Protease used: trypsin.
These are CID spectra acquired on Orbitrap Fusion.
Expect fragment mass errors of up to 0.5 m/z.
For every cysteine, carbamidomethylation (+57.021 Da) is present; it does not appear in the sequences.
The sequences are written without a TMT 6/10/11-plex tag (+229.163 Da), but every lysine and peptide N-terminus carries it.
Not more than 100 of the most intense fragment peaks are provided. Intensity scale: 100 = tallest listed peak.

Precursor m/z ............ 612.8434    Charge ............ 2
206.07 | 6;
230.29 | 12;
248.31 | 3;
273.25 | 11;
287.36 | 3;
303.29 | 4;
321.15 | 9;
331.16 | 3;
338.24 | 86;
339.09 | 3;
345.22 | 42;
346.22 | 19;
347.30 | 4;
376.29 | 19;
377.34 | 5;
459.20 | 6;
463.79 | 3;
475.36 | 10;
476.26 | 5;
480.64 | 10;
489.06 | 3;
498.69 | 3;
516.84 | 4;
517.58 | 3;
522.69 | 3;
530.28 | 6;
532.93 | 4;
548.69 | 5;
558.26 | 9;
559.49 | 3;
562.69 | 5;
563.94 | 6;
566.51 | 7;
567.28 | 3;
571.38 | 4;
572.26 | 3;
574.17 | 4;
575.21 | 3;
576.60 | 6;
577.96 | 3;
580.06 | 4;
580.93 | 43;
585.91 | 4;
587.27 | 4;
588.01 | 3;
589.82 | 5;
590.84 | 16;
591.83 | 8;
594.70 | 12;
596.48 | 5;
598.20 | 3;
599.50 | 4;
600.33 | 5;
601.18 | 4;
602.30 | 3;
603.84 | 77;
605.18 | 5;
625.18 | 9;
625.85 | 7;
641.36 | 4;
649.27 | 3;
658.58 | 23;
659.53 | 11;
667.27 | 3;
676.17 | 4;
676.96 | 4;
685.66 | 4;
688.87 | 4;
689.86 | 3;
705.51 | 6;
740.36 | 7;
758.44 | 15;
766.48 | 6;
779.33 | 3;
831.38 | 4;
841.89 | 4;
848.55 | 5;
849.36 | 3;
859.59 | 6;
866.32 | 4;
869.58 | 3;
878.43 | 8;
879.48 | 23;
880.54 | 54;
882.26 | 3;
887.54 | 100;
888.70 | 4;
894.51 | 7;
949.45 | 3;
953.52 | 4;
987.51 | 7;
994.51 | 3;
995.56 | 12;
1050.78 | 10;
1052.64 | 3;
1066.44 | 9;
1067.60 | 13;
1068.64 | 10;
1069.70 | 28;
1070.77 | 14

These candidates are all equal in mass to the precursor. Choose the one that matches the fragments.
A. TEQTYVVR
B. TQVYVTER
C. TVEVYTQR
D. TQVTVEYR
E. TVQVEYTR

Best fit: D
b and y ions with a match: 5 for A, 7 for B, 7 for C, 12 for D and 6 for E.

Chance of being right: 0.99
Peak annotations: 303.29 = a1, 321.15 = y2-NH3, 331.16 = b1, 338.24 = y2, 459.20 = b2, 558.26 = b3, 603.84 = parent-H2O(2+), 641.36 = b4-H2O, 758.44 = b5, 766.48 = y6, 869.58 = b6-H2O, 887.54 = b6, 888.70 = b6 M+1, 894.51 = y7, 1050.78 = b7